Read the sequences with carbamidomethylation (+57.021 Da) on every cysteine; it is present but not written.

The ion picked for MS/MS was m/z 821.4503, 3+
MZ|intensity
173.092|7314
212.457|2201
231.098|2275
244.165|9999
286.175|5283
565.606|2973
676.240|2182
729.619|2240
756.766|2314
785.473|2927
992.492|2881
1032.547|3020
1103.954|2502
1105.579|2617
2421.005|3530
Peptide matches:
1) TALLDAAGVASLLSTAEAVVTEIPK plus a sodium ion in place of a proton (+21.982 Da), site not determined (40%)
Precursor neutral mass: 2461.329 Da
Peak labels: 244.165 = y(2)+; 785.473 = y(7)+; 1032.547 = y(21)++; 173.092 = b(2)+; 286.175 = b(3)+; 992.492 = b(11)+; 1105.579 = b(12)+; 231.098 = internal TE

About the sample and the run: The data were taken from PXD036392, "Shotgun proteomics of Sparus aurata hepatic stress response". This sample is of Sparus aurata origin. Sample details: material: liver; trial: overcrowding; time: 54 days. The sample was digested using trypsin. The peptides were measured on Q Exactive.